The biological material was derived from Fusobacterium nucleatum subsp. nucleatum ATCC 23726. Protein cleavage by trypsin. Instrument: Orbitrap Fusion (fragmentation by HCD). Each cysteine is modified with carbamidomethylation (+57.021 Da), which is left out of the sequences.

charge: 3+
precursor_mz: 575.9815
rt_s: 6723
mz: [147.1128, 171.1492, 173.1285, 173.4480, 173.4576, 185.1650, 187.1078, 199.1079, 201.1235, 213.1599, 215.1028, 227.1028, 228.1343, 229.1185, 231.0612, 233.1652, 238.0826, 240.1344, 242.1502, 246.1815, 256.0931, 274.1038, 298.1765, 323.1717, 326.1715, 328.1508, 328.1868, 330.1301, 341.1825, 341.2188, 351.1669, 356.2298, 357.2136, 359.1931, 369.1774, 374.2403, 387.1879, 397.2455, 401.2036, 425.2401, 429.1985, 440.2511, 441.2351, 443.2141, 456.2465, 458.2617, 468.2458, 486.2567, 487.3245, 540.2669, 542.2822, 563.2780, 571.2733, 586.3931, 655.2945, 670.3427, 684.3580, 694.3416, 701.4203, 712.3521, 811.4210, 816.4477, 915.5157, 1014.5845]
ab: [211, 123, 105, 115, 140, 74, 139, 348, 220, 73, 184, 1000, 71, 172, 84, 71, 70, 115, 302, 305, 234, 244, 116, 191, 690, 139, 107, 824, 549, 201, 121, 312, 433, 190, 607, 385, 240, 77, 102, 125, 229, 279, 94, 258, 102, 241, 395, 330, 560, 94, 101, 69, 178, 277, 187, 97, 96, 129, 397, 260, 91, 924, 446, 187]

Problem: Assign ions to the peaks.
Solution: {"y(1)+": 147.1128, "internal SL-CO": 173.1285, "internal LV-CO": 185.1650, "internal VD-CO": 187.1078, "internal PE-CO": 199.1079, "internal SL": 201.1235, "internal LV": 213.1599, "internal VD": 215.1028, "internal PE": 227.1028, "internal QV": 228.1343, "internal EV": 229.1185, "internal DD": 231.0612, "internal IQ": 242.1502, "y(2)+": 246.1815, "b(3)-H2O+": 256.0931, "b(3)+": 274.1038, "internal VPE": 326.1715, "internal EVV": 328.1868, "internal VDD": 330.1301, "internal VIQ": 341.2188, "y(3)-H2O+": 356.2298, "y(3)-NH3+": 357.2136, "a(4)+": 359.1931, "b(4)-H2O+": 369.1774, "y(3)+": 374.2403, "b(4)+": 387.1879, "internal SLVP": 397.2455, "internal VPEV": 425.2401, "internal VVDD": 429.1985, "internal EVVD": 443.2141, "internal DVIQ": 456.2465, "y(8)++": 458.2617, "b(5)-H2O+": 468.2458, "b(5)+": 486.2567, "y(4)+": 487.3245, "internal PEVVD": 540.2669, "y(5)+": 586.3931, "internal PEVVDD": 655.2945, "a(7)+": 684.3580, "b(7)-H2O+": 694.3416, "y(6)+": 701.4203, "b(7)+": 712.3521, "b(8)+": 811.4210, "y(7)+": 816.4477, "y(8)+": 915.5157, "y(9)+": 1014.5845}

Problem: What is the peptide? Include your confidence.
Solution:
#1 EGSLVPEVVDDVIQVK: 0.99

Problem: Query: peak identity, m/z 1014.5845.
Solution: m/z 1014.5845: y(9)+, the last 9 residues (VVDDVIQVK), charge 1+.

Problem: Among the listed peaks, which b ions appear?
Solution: b3, b4, b5, b7 and b8.

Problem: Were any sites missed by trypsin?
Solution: Missed sites: 0.

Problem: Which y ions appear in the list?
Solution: y1, y2, y3, y4, y5, y6, y7, y8 and y9.